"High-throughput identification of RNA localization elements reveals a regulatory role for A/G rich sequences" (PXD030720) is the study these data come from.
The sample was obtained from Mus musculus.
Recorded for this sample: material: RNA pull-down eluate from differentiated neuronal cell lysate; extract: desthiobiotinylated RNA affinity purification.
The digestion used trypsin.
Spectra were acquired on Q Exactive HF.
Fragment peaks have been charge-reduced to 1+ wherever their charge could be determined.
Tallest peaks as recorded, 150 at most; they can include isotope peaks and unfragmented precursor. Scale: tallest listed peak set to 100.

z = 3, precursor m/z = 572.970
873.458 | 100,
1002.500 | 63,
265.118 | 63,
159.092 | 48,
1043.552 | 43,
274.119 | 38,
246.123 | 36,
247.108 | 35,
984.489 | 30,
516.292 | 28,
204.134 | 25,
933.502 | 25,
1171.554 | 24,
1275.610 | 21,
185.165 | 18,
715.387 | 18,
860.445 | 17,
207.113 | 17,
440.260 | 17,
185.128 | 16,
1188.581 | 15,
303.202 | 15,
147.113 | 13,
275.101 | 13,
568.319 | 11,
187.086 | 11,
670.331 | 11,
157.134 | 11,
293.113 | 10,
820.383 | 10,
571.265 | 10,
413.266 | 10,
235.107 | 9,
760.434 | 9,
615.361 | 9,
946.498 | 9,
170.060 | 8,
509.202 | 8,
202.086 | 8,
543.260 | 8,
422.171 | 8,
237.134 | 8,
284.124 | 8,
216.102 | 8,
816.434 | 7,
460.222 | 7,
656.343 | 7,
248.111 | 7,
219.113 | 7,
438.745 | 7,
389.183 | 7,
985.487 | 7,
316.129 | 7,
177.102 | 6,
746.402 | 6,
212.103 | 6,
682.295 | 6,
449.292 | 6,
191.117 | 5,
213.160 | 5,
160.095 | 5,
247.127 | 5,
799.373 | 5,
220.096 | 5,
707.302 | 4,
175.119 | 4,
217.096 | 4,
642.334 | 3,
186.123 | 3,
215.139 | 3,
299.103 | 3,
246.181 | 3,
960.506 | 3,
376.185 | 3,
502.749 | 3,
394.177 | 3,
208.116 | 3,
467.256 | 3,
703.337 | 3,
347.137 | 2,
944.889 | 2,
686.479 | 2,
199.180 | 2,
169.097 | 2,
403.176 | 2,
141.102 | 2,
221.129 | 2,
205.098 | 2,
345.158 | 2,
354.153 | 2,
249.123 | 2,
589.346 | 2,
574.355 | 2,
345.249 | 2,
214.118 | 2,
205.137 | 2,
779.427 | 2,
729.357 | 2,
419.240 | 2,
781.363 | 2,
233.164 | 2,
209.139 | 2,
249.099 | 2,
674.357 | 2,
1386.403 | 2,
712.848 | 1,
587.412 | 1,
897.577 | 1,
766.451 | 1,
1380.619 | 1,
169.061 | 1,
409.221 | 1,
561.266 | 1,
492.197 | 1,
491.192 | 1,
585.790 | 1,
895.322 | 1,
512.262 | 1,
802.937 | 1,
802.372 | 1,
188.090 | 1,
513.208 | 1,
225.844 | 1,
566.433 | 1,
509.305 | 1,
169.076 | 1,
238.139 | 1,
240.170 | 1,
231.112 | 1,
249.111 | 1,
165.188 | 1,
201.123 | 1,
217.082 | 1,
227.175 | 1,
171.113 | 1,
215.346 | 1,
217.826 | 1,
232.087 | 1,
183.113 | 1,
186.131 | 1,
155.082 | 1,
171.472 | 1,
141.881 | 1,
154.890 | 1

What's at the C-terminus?
Lysine, written K.

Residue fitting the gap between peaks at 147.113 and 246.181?
The step is 99.068; valine (V) has residue mass 99.068 and matches it.

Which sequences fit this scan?
LAGM[Oxidation]ALTPADWQTVVK
Posterior probability: 99%

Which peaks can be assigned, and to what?
- imm(W), 159.092
- y9, 1043.552
- b2, 185.128
- y1, 147.113
- a2, 157.134
- y6, 760.434
- y8, 946.498
- b5, 460.222
- b7-H2O, 656.343
- b4, 389.183
- imm(W) 13C, 160.095
- y4-NH3++, 215.139
- y2, 246.181
- y3, 345.249
- b7, 674.357
- b6-CH4SO, 509.305
- b2 13C, 186.131

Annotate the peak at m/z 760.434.
Peak m/z 760.434 -> y6: the last 6 residues (WQTVVK), charge 1+.

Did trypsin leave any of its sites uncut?
Zero.

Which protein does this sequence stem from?
IgE-binding protein (Iap, P03975), residues 262 to 277; the same sequence is also encoded elsewhere (other genes: 2).

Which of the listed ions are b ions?
b2, b4, b5 and b7.